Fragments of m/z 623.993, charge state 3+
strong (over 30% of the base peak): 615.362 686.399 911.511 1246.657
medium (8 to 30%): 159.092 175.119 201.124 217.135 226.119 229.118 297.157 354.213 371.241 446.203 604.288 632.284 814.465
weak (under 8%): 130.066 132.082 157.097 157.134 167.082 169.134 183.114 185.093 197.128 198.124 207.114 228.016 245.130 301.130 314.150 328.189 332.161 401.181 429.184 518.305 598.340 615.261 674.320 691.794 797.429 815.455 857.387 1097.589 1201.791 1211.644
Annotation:
  175.119 y1 +R
  371.241 y3 +PV
  518.305 y4 +F
  615.362 y5 +P
  686.399 y6 +A
  814.465 y7 +Q
  911.511 y8 +P
  1097.589 y9 +W
  1211.644 y10 +N
  229.118 b2 +LD
  328.189 b3 +V
  354.213 y3-NH3
  598.340 y5-NH3
  797.429 y7-NH3
  201.124 a2
  157.097 internal PS-CO
  167.082 internal PS-H2O
  169.134 internal VP-CO
  185.093 internal PS
  197.128 internal VP
  198.124 internal PQ-CO
  217.135 internal PF-CO
  226.119 internal PQ
  245.130 internal PF
  297.157 internal PQA
  301.130 internal NW
  314.150 internal PSF-H2O
  332.161 internal PSF
  446.203 internal PSFN
  632.284 internal PSFNW
  159.092 imm. W
Putative peptide: LDVPSFNWPQAPFPVR - confident, 99%
PTMs: none | Chemical formula: C90H128N22O22 | Calculated monoisotopic mass: 1868.9574 Da | Matched intensity: 85% | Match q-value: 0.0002 | Observed mass: 1868.957 Da

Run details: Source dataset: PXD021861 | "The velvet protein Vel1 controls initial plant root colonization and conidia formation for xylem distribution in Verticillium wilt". The origin of the sample is Verticillium dahliae JR2. Recorded for this sample: strain: JR2; material: mycelium; medium: potato dextrose medium; time: 72 h growth; extract: GFP-Trap affinity pull-down. enzyme=trypsin. Instrument = Q Exactive HF. The peak lists were processed by MaxQuant, which moves fragments of known charge to their 1+ m/z.